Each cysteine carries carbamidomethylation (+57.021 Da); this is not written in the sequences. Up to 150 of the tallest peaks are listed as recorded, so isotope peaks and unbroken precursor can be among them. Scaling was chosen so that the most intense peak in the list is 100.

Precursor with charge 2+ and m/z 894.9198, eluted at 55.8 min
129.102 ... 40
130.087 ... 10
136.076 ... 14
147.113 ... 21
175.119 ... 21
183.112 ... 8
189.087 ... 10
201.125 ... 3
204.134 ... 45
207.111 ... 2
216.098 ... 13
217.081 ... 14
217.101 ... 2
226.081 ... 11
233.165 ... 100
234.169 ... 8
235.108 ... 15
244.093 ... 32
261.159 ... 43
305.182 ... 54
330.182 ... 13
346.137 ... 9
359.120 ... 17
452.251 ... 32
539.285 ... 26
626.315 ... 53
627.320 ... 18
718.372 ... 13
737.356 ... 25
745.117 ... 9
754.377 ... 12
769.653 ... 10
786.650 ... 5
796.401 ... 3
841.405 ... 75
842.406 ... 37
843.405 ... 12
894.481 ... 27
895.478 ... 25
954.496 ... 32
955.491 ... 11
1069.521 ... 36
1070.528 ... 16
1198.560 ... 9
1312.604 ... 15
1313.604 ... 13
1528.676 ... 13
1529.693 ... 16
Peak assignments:
mz,ion
129.102,y1-H2O
130.087,y1-NH3
147.113,y1
183.112,int. LS-H2O
189.087,int. SE-CO
201.125,int. LS
204.134,y2
207.111,int. FS-CO
216.098,int. SQ
217.081,int. SE
217.101,int. SQ isotope
226.081,int. EN-H2O
233.165,a2
234.169,a2 isotope
235.108,int. FS
244.093,int. EN
261.159,b2
305.182,y3
330.182,b3-H2O
359.120,int. NED
452.251,y4
539.285,y5
626.315,y6
627.320,y6 isotope
754.377,y7
841.405,y8
842.406,y8 isotope
843.405,y8 2nd isotope
954.496,y9
955.491,y9 isotope
1069.521,y10
1070.528,y10 isotope
1198.560,y11
1312.604,y12
1313.604,y12 isotope
1528.676,y14
Best candidate: LFSENEDLSQSSFTGK
Confidence: near certain
PTMs: none | Chemical formula: C77H117N19O30 | Error: +2.1 ppm | Share of listed intensity explained: 83% | Bond coverage: 13 of 15 | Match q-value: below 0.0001 | Measured neutral mass: 1787.825 Da

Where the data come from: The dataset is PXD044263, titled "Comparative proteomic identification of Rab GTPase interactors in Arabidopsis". The sample under study is from Arabidopsis thaliana. Recorded for this sample: strain: Col-0; material: roots; treatment: naphthyl acetic acid; dose: 5 µM; time: 3 days after treatment (17 days growth); medium: 0.3x Murashige and Skoog, 1% sucrose, liquid; extract: anti-GFP co-immunoprecipitation of crosslinked microsomes. Cleaved with trypsin. For these measurements the instrument was Q Exactive.